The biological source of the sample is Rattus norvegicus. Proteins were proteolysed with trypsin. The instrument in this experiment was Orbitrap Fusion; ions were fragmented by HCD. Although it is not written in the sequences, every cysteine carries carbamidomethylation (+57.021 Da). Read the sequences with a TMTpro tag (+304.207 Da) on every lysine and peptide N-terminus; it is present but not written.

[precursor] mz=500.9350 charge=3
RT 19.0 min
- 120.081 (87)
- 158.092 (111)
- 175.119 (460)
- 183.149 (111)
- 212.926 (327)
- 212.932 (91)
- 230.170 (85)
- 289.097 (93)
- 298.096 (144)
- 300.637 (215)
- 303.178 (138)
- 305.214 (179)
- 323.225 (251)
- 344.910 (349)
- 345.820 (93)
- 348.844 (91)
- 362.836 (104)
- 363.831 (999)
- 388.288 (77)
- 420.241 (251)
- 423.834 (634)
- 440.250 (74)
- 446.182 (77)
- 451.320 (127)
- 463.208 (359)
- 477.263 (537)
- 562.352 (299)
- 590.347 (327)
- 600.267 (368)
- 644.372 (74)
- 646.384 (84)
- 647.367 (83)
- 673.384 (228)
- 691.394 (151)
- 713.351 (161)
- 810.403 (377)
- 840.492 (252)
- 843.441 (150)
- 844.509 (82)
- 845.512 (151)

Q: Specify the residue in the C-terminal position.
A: Arginine, R.

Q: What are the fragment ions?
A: 158.092: y1-NH3+, 175.119: y1+, 289.097: int(CGA), 298.096: int(HC), 300.637: y5++, 303.178: y3+, 305.214: tag ion, 420.241: b1+, 446.182: y4-NH3+, 463.208: y4+, 477.263: b2+, 562.352: a3+, 590.347: b3+, 600.267: y5+, 673.384: b4-H2O+, 691.394: b4+, 713.351: y6+, 810.403: y7+

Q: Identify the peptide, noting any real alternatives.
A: {"DGLTPLHCGAR": "confident, 99%"}

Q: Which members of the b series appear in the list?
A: b1, b2, b3 and b4.